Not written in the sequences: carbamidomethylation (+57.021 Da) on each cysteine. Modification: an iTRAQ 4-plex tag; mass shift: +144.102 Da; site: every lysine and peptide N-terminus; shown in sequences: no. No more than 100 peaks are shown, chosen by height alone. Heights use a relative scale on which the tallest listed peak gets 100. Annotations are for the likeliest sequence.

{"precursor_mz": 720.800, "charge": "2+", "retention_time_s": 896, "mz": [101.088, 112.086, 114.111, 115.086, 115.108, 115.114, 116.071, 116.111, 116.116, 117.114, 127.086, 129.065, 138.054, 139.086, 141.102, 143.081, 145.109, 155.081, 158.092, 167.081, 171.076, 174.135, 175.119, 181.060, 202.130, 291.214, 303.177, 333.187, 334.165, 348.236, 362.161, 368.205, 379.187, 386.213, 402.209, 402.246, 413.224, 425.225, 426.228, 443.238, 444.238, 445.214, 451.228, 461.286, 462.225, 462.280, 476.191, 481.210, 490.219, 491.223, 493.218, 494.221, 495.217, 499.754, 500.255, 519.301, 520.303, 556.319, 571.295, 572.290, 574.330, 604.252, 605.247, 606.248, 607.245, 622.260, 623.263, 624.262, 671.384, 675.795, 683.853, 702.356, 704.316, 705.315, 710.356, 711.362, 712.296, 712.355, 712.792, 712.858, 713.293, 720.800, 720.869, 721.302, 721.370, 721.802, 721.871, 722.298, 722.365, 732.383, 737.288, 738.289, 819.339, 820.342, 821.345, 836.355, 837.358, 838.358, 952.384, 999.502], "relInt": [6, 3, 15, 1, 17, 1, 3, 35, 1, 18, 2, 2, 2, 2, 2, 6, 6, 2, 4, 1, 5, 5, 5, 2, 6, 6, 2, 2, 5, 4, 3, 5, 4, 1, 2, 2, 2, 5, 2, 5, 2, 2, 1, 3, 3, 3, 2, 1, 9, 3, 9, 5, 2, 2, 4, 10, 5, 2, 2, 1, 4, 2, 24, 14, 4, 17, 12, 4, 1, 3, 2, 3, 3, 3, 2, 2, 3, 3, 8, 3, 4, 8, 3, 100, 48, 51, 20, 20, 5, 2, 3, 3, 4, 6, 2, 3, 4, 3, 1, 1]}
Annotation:
y1 175.12
y3 333.19
y4 493.22
y5 622.26
y6 737.29
y7 836.36
y8^2+ 476.19
b1 202.13
b2 362.16
b3 490.22
b4 605.25
b5 704.32
b6 819.34
y1-NH3 158.09
y5-H2O 604.25
a1 174.14
a2 334.17
a3 462.23
precursor^2+ 720.80
imm(R-NH3) 112.09
tag ion 145.11
tag reporter 114.11
tag reporter 115.11
tag reporter 115.11
tag reporter 116.11
tag reporter 116.12
tag reporter 117.11
b3 M+1 491.22
y4 M+1 494.22
b4 M+1 606.25
y5 M+1 623.26
y5 M+2 624.26
b5 M+1 705.32
y6 M+1 738.29
Interpretation: GCQDVDECASR, firm
Modified residues: only the fixed ones
Formula: C51[13C]3H89N18[15N]O23S2
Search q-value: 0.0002
Measured neutral mass: 1439.585 Da

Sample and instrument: The sample material stems from Homo sapiens. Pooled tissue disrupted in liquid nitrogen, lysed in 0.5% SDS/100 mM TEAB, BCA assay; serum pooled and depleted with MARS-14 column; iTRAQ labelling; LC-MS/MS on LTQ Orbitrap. Conditions of this sample: material: brain vessel tissue; groups in itraq mix: control and three intracranial aneurysm subgroups (pooled). Peptides were produced with trypsin as the protease. Spectra were acquired by HCD fragmentation; the instrument was LTQ Orbitrap.